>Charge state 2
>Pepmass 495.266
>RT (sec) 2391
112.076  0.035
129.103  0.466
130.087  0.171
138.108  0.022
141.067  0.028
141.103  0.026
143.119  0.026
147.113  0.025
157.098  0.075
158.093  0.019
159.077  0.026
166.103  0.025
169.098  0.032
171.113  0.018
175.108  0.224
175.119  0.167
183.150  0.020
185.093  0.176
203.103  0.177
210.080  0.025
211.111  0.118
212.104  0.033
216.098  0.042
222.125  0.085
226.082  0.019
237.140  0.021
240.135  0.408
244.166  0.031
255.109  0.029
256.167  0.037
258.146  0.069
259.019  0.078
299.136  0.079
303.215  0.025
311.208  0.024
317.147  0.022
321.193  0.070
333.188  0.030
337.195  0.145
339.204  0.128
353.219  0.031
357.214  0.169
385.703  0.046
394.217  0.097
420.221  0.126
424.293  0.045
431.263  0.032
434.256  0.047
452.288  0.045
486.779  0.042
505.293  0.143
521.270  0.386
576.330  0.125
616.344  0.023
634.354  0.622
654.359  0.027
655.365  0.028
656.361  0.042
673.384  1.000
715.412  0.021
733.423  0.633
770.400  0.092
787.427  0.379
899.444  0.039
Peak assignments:
673.384 y6+
240.135 int. PAA
787.427 y7+
175.108 a2+
203.103 b2+
185.093 b2-H2O+
175.119 y1+
337.195 y6++
505.293 y4+
576.330 y5+
394.217 y7++
770.400 y7-NH3+
299.136 b3-H2O+
434.256 y3+
385.703 y7-NH3++
656.361 y6-NH3+
303.215 y2+
317.147 b3+
158.093 y1-NH3+
Candidate peptides:
1) TTNPAAMKR (99%)
Mods: none
Monoisotopic mass: 988.5124 Da
Explained intensity: 45%
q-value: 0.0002

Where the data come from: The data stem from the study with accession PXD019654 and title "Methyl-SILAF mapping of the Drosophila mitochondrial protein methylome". The sample was taken from Drosophila melanogaster. Cleavage enzyme: trypsin. Ion dissociation was performed by HCD.